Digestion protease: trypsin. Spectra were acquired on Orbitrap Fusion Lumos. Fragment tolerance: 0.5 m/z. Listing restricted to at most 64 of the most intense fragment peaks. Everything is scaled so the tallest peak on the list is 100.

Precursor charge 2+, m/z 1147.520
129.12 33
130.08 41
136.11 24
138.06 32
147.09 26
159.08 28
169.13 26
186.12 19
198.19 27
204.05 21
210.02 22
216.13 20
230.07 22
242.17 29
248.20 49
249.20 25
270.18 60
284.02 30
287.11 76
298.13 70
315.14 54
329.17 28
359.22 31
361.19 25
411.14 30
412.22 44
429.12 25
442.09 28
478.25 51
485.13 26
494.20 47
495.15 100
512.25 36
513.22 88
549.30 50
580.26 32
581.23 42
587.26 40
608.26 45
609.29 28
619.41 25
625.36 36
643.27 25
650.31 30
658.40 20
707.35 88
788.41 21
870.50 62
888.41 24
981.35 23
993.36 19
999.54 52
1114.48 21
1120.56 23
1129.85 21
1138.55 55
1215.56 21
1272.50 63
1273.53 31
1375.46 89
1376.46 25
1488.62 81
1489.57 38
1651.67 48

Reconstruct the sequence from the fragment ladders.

Charge 2+ and m/z 1147.520 put the neutral mass of the precursor at 2293.025 Da.

From a start of water plus a proton (19.018), the y ions read from the C-terminal end:
y1 147.09: +128.07 = K/Q
y2 248.20: +101.11 = T
y4 478.25: +230.05 = possibly D + D, or E + T, or M + V (order not shown)
y5 549.30: +71.05 = A
y6 650.31: +101.01 = T
y7 707.35: +57.04 = G
y8 870.50: +163.15 = Y
y9 999.54: +129.04 = E
y10 1114.48: +114.94 = D
y11 1215.56: +101.08 = T
y12 1272.50: +56.94 = G
y13 1375.46: +102.96 = C
y14 1488.62: +113.16 = L/I
y15 1651.67: +163.05 = Y
Whole peptide (MH+) minus the last y ion: 642.36 = a gap that this step does not resolve

The b ladder begins at 1.007 (a proton) and is read from the N-terminus:
b2 315.14: +314.13 = possibly K/Q + W (order not shown)
b3 429.12: +113.98 = N
b5 643.27: +214.15 = possibly D + V, or L/I + T (order not shown)

What the steps support is [gap 314.13]N[gap 214.15]YLCGTDEYGTA[gap 230.05]T(K/Q); they leave the rest open. Each L may be isoleucine.

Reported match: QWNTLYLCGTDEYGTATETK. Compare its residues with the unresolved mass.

314.13 = QW (calculated 314.138)
214.15 = TL (calculated 214.132)
230.05 = TE (calculated 230.090)
The peptide's calculated mass is 2293.021 Da.

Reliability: 0.99
Ion assignments:
| m/z | ion |
|---|---|
| 147.09 | y1 +K |
| 248.20 | y2 +T |
| 478.25 | y4 +TE |
| 549.30 | y5 +A |
| 650.31 | y6 +T |
| 707.35 | y7 +G |
| 870.50 | y8 +Y |
| 999.54 | y9 +E |
| 1114.48 | y10 +D |
| 1215.56 | y11 +T |
| 608.26 | y11++ |
| 1272.50 | y12 +G |
| 1375.46 | y13 +C |
| 1488.62 | y14 +L |
| 1651.67 | y15 +Y |
| 315.14 | b2 +QW |
| 429.12 | b3 +N |
| 643.27 | b5 +TL |
| 129.12 | y1-H2O |
| 130.08 | y1-NH3 |
| 230.07 | y2-H2O |
| 359.22 | y3-H2O |
| 298.13 | b2-NH3 |
| 411.14 | b3-H2O |
| 412.22 | b3-NH3 |
| 512.25 | b4-H2O |
| 513.22 | b4-NH3 |
| 625.36 | b5-H2O |
| 788.41 | b6-H2O |
| 287.11 | a2 |
| 981.35 | y9-H2O or y18-H2O++ |
| 1138.55 | prec-H2O++ |
| 136.11 | immonium Y |
| 159.08 | immonium W |
| 1273.53 | y12 isotope |
| 1376.46 | y13 isotope |
| 1489.57 | y14 isotope |